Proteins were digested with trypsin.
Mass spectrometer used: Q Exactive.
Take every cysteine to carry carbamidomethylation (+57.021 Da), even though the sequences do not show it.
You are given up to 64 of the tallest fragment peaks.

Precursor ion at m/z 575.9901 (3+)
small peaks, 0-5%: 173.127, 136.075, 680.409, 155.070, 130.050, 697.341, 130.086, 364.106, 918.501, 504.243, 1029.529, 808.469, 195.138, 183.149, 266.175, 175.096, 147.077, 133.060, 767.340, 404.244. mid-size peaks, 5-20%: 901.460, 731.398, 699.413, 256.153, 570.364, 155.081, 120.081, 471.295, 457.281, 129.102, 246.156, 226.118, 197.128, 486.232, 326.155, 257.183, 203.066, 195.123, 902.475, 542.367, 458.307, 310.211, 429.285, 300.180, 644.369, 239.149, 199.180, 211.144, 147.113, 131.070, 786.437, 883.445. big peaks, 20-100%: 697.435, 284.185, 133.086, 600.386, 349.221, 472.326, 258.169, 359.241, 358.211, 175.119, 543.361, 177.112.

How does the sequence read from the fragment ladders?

The precursor's neutral mass is 1724.948 Da, given m/z 575.9901 and charge 3+.

From the C-terminus, the y series, with water plus one proton (19.018) as its origin:
y1 175.119: +156.101 = R
y2 246.156: +71.037 = A
y3 359.241: +113.085 = L/I
y4 472.326: +113.085 = L/I
y5 543.361: +71.035 = A
y6 600.386: +57.025 = G
y7 697.435: +97.049 = P
Final y -> MH+: 1028.52 = an open gap

b ions: N-terminus first, starting mass one proton (1.007):
b2 197.128: +196.121 = possibly P + V (order not shown)
b3 310.211: +113.083 = L/I
b4 457.281: +147.070 = F
b5 570.364: +113.083 = L/I
b6 699.413: +129.049 = E
b7 786.437: +87.024 = S
b8 901.460: +115.023 = D
b9 1029.529: +128.069 = Q

That gives <196.121>LFLESDQPGALLAR; these steps do not settle the rest. Any L could be I.

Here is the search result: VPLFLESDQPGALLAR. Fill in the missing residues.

The gap of 196.121 is VP, calculated 196.121.
Its calculated mass is 1724.946 Da, and the precursor gives 1724.948.

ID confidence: firm, 98%
Ions assigned: Imm-F (120.08); internal PG (155.08); y1 (175.12); internal PL-CO (183.15); b2 (197.13); internal SD (203.07); internal PL (211.14); internal QP (226.12); y2 (246.16); b3 (310.21); y7^2+ (349.22); internal PLF (358.21); y3 (359.24); a4 (429.29); b4 (457.28); internal PLFL (471.30); y4 (472.33); a5 (542.37); y5 (543.36); b5 (570.36); y6 (600.39); y7-NH3 (680.41); y7 (697.44); b6 (699.41); b7 (786.44); y8-NH3 (808.47); b8-H2O (883.45); b8 (901.46); b9 (1029.53)